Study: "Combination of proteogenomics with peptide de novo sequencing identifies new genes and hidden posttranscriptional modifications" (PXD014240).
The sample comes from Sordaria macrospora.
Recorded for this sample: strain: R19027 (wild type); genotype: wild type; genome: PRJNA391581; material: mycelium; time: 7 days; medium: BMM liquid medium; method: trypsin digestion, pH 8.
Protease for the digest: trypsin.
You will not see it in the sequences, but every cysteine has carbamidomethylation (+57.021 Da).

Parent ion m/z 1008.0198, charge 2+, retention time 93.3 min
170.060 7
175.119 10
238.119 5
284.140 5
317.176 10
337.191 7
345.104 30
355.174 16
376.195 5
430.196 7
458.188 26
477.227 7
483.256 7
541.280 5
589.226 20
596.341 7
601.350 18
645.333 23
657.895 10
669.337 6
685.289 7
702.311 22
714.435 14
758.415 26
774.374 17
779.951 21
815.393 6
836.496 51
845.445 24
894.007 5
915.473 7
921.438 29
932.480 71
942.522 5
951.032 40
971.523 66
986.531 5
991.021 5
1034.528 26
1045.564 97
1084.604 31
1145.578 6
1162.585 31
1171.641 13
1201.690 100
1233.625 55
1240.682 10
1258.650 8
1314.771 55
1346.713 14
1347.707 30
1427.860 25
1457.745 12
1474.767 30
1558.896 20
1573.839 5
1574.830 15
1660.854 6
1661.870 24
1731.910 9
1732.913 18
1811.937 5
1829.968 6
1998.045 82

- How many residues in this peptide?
  18 residues long.

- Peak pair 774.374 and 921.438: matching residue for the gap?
  Between the peaks lies a gap of 147.064, matching phenylalanine (F), for which the residue mass is 147.068.

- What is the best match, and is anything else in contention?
  WPASVQLAQLFEGGLNER [confident, 99%]

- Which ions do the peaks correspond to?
  y1 = 175.119, b2 = 284.140, b3 = 355.174, PASVQ internal = 483.256, b5 = 541.280, PASVQL internal = 596.341, y6 = 645.333, b6 = 669.337, y7 = 774.374, y8 = 921.438, y9 = 1034.528, y10 = 1162.585, y11 = 1233.625, y12 = 1346.713, y13-NH3 = 1457.745, y13 = 1474.767, y14 = 1573.839, y15 = 1660.854, y16 = 1731.910, y17-NH3 = 1811.937

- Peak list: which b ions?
  b2, b3, b5 and b6.

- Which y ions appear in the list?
  y1, y6, y7, y8, y9, y10, y11, y12, y13, y14, y15 and y16.

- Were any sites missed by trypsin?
  Zero missed sites.

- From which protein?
  Serine hydrolase domain-containing protein (SMACR_03778, A0A8S8ZE55), residues 259 to 276.